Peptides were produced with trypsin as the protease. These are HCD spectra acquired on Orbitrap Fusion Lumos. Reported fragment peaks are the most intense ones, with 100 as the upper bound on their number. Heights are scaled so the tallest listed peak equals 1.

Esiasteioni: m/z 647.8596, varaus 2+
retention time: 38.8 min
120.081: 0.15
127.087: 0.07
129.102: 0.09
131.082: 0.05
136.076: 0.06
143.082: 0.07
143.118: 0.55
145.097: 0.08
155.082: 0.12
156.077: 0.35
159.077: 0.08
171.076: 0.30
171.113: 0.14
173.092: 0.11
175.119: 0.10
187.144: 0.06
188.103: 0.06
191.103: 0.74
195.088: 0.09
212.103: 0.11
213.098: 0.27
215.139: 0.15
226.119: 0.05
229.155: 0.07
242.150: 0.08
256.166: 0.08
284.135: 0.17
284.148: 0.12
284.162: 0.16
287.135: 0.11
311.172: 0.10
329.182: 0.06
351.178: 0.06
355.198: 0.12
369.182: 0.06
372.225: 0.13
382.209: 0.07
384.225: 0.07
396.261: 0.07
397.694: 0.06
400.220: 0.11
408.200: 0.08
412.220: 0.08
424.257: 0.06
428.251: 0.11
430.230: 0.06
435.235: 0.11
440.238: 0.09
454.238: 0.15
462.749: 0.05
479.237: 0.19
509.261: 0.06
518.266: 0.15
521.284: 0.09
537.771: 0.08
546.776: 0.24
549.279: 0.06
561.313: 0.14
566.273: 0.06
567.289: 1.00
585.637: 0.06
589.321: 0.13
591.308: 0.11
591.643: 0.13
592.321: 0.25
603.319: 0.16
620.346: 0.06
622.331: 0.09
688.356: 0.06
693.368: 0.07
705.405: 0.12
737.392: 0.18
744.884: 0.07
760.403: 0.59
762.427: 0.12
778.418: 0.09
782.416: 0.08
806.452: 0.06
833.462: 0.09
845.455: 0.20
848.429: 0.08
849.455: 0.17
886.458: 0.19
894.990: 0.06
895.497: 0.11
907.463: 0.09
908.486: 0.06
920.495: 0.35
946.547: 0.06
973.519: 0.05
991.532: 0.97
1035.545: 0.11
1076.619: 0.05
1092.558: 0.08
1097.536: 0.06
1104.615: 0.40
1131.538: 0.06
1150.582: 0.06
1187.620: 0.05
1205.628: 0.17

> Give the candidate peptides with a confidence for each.
ASAGLLGAHAAAITA (very strong, 99%)

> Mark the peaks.
* 131.082 = a2
* 159.077 = b2
* 173.092 = y2-H2O
* 191.103 = y2
* 212.103 = b3-H2O
* 242.150 = int. AGL
* 256.166 = int. AAI
* 287.135 = b4
* 329.182 = int. SAGL
* 351.178 = int. AHAA
* 372.225 = a5
* 382.209 = b5-H2O
* 400.220 = b5
* 428.251 = y5-H2O
* 760.403 = b9-H2O
* 778.418 = b9
* 782.416 = y9
* 849.455 = b10
* 895.497 = y10
* 920.495 = b11
* 973.519 = b12-H2O
* 991.532 = b12
* 1076.619 = a13
* 1104.615 = b13

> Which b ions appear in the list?
b2, b4, b5, b9, b10, b11, b12 and b13.

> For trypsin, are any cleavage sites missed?
None present.